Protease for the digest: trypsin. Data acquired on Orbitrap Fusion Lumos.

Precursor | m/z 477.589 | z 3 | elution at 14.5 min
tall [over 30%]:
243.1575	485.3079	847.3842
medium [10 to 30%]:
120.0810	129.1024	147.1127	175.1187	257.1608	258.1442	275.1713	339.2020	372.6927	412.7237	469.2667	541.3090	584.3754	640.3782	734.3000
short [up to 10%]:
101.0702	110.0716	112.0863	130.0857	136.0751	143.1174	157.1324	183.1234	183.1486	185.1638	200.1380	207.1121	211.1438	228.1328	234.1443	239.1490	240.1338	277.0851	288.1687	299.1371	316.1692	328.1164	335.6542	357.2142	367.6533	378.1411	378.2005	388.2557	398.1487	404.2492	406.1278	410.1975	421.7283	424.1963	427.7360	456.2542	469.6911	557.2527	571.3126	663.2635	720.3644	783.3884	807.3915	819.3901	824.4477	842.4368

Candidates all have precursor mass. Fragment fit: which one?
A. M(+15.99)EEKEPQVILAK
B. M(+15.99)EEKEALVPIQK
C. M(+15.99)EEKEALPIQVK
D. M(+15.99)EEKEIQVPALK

B = M(+15.99)EEKEALVPIQK.

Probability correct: 99%
Labelled peaks: Imm-Q (101.0702); y1-H2O (129.1024); y1-NH3 (130.0857); y1 (147.1127); int PI-CO (183.1486); int PI (211.1438); y4^2 (243.1575); y2-H2O (257.1608); y2-NH3 (258.1442); y2 (275.1713); b2 (277.0851); int PIQ (339.2020); b6^2 (367.6533); y3 (388.2557); b3 (406.1278); b7^2 (424.1963); precursor-CH4SO^3 (456.2542); y4 (485.3079); y5 (584.3754); b5 (663.2635); b6 (734.3000); b7-CH4SO (783.3884); a7 (819.3901); b7 (847.3842)